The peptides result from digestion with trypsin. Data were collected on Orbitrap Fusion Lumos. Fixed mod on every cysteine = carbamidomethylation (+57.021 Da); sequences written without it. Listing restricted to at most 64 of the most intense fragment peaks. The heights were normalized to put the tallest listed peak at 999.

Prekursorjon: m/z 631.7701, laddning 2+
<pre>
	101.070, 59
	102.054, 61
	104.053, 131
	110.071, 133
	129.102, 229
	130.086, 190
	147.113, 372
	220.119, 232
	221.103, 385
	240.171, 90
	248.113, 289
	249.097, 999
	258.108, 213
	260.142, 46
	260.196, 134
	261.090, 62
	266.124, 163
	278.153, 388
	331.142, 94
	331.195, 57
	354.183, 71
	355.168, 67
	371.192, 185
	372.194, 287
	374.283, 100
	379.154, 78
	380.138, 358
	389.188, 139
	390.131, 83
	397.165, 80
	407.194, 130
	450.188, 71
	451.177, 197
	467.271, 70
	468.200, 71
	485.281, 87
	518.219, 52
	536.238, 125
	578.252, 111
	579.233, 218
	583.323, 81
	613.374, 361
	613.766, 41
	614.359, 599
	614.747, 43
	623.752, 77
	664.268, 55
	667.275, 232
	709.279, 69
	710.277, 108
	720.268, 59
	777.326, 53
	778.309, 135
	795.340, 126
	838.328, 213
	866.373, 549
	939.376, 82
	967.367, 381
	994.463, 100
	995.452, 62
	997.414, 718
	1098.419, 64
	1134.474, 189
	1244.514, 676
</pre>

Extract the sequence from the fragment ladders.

Precursor at m/z 631.7701 and 2+, hence neutral mass 1261.526 Da.

y ions read from the C-terminal end; the starting point is water plus a proton (19.018):
y1 147.113: +128.095 = K
y2 278.153: +131.040 = M
y3 407.194: +129.041 = E
y4 536.238: +129.044 = E
y5 667.275: +131.037 = M
y6 795.340: +128.065 = Q
y7 866.373: +71.033 = A
y8 997.414: +131.041 = M
y9 1134.474: +137.060 = H
What remains between the final y ion and the whole peptide (MH+)? 128.06 = Q

The b ions, taken from the N-terminus, build up from a proton (1.007):
b2 266.124: +265.117 = possibly H + Q
b3 397.165: +131.041 = M
b4 468.200: +71.035 = A

The match is QHMAQMEEMK (calculated mass 1261.525 Da).

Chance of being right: 99%
Assignments: b2-NH3 249.097; y8 997.414; y7 866.373; y2 278.153; b8-H2O 967.367; y1 147.113; b3-NH3 380.138; b2-H2O 248.113; y5 667.275; y1-H2O 129.102; b5-NH3 579.233; b7-H2O 838.328; b4-NH3 451.177; y1-NH3 130.086; y9 1134.474; b2 266.124; y3-H2O 389.188; y6-NH3 778.309; immonium H 110.071; immonium M 104.053; y3 407.194; y6 795.340; y4 536.238; b5-H2O 578.252; b6-NH3 710.277; internal MAQ 331.142; internal MEE 390.131; b3 397.165; b3-H2O 379.154; b4 468.200; b4-H2O 450.188; b9-H2O 1098.419; internal ME 261.090; immonium E 102.054; a1 101.070; y6-H2O 777.326; y2-H2O 260.142